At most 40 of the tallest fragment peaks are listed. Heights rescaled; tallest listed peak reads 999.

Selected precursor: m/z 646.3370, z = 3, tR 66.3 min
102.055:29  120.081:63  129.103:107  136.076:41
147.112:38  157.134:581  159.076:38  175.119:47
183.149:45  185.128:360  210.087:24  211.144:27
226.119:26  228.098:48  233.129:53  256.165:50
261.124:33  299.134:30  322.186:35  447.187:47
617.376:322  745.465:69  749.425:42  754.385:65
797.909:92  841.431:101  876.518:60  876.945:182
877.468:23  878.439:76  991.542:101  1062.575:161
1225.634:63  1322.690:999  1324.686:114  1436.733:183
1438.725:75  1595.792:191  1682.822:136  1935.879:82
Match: ALASSANPYADMKPVVFR - very high, 99%
PTMs: none
Mass error: +0.8 ppm
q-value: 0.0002
Protein match: Uncharacterized protein (CG2164, Q8IMJ2)
Residues: 690-707
Species: Drosophila melanogaster
Ion assignments:
102.055:29[?]  120.081:63[imm(F)]  129.103:107[?]  136.076:41[imm(Y)]
147.112:38[?]  157.134:581[a2]  159.076:38[internal AS]  175.119:47[y1]
183.149:45[?]  185.128:360[b2]  210.087:24[?]  211.144:27[?]
226.119:26[?]  228.098:48[?]  233.129:53[internal PY-CO]  256.165:50[b3]
261.124:33[internal PY]  299.134:30[?]  322.186:35[y2]  447.187:47[internal PYAD]
617.376:322[y5]  745.465:69[y6]  749.425:42[?]  754.385:65[y13++]
797.909:92[y14++]  841.431:101[y15++]  876.518:60[y7]  876.945:182[y16++]
877.468:23[?]  878.439:76[?]  991.542:101[y8]  1062.575:161[y9]
1225.634:63[y10]  1322.690:999[y11]  1324.686:114[?]  1436.733:183[y12]
1438.725:75[?]  1595.792:191[?]  1682.822:136[?]  1935.879:82[?]

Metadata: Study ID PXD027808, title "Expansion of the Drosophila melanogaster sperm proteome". Sample from Drosophila melanogaster. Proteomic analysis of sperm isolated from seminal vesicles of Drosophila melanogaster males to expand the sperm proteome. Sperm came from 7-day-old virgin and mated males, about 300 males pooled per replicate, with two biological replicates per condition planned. Experimental condition: strain: w1118; material: sperm from seminal vesicles; time: 7 days old; medium: cornmeal medium. The proteins underwent trypsin digestion. Recorded on Q Exactive.